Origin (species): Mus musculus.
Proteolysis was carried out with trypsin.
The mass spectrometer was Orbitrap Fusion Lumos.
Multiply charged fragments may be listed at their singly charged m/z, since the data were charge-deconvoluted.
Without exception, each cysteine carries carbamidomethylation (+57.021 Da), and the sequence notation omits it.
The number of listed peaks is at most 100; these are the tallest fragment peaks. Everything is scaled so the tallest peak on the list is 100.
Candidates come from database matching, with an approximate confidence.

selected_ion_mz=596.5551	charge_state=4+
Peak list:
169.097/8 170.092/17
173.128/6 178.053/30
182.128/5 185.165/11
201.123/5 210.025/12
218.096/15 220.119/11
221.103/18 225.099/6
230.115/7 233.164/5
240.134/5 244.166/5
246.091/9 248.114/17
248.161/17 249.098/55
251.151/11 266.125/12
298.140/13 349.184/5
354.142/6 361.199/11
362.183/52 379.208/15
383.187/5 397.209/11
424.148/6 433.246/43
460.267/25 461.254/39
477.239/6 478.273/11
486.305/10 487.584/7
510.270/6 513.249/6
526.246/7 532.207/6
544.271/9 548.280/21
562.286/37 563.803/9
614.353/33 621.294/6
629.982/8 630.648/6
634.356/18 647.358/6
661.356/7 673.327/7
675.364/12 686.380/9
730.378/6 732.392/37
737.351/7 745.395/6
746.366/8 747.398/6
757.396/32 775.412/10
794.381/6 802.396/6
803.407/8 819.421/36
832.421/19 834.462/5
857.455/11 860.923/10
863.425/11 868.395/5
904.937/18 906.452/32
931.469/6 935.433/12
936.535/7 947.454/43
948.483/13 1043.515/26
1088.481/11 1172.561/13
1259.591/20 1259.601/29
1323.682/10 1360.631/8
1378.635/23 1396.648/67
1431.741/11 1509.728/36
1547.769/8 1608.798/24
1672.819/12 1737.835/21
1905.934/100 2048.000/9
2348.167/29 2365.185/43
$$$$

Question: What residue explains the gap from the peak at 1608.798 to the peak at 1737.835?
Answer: Gap: 129.037 | Match: glutamate (E) | Residue mass: 129.043

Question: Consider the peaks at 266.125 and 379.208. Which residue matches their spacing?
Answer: The step is 113.083; leucine or isoleucine (L/I) has residue mass 113.084 and matches it.

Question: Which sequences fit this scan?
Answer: QHLVPAEVLHSEHSSGLEGGATK (99%)

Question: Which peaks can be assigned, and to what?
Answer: y19 at 1905.93 | y14 at 1396.65 | b2-17 at 249.10 | b3-17 at 362.18 | y5 at 433.25 | b4-17 at 461.25 | y6 at 562.29 | y8 at 732.39 | y9 at 819.42 | y15 at 1509.73 | y10 at 906.45 | b7-18 at 757.40 | y11 at 1043.52 | b4-18 at 460.27 | y16 at 1608.80 | y14-18 at 1378.64 | y17 at 1737.84 | y13 at 1259.59 | y18^2 at 904.94 | b2-18 at 248.11 | y2 at 248.16 | b3 at 379.21 | internal-PAE at 298.14 | y12 at 1172.56 | y7 at 675.36 | b2 at 266.13 | b4 at 478.27 | b8-17 at 857.46 | internal-HL at 251.15 | internal-VPAE at 397.21 | b3-18 at 361.20 | b7 at 775.41 | y17-17^2 at 860.92 | b12-17 at 1323.68 | b20-17 at 2048.00 | y6-18 at 544.27 | b22^3 at 746.37 | b14-17 at 1547.77 | internal-PA at 169.10 | internal-GAT at 230.12 | internal-HS at 225.10 | b13-18^2 at 730.38 | internal-HSE at 354.14 | y13-18^2 at 621.29 | y11-18^2 at 513.25 | y9-17 at 802.40

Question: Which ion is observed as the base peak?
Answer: The ion y19 gives the peak at m/z 1905.934; it corresponds to the last 19 residues (PAEVLHSEHSSGLEGGATK), charge 1+.